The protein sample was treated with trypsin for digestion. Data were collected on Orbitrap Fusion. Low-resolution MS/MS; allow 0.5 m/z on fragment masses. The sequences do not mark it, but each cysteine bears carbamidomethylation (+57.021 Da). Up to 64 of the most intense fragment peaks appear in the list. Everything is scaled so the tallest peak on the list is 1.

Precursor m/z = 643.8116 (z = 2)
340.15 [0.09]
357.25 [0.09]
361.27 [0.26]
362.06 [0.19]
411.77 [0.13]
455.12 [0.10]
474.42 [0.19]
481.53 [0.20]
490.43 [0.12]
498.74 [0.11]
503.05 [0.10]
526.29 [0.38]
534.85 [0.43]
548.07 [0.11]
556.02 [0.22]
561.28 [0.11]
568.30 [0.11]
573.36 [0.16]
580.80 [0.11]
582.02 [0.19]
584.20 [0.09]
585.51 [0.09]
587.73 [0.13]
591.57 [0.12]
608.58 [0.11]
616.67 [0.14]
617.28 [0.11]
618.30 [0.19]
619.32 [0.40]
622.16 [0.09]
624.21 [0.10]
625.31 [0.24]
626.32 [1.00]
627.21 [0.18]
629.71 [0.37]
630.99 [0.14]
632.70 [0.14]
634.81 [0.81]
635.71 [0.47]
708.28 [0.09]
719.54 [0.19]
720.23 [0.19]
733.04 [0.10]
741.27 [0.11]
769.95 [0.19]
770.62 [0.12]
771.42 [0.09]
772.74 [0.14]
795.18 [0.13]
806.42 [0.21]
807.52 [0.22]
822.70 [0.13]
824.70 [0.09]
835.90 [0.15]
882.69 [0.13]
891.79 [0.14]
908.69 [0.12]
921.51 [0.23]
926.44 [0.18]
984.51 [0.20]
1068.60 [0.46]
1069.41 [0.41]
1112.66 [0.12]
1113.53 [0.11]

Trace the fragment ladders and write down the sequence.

The precursor m/z of 643.8116 at charge 2+ translates to a neutral mass of 1285.609 Da.

y ladder (C-terminus first), start = water + proton (19.018):
y2 361.27: +342.25 = tentatively R + W, order unknown
y3 474.42: +113.15 = L/I
y4 561.28: +86.86 = S
y5 618.30: +57.02 = G
y6 719.54: +101.24 = T
y7 806.42: +86.88 = S
y8 921.51: +115.09 = D
y9 1068.60: +147.09 = F
Intact peptide (MH+) less the final y ion: 218.02 = tentatively A + F, or A + M(+15.99), or M + S, order unknown

Start at 1.007 (a proton) and follow the b series from the N-terminus:
b 568.30: +567.29 = a gap (residues unknown)
b 926.44: +358.14 = a gap (residues unknown)
b 1112.66: +186.22 = W
Whole peptide (MH+, less water) minus the last b ion: 155.95 = R

Sequence with mass gaps: [218.02 Da]FDSTGSLWR. L = Leu or Ile.

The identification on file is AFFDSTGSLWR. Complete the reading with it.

218.02 Da is AF, whose residues add up to 218.106.
The whole peptide comes to 1285.609 Da, against 1285.609 measured.

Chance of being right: 99%
Interpreted peaks:
- y2, 361.27
- y3, 474.42
- y9++, 534.85
- y4, 561.28
- b5, 568.30
- y10++, 608.58
- y5, 618.30
- precursor-H2O++, 634.81
- b7-H2O, 708.28
- y6, 719.54
- y7, 806.42
- y8, 921.51
- b9, 926.44
- y9, 1068.60
- b10, 1112.66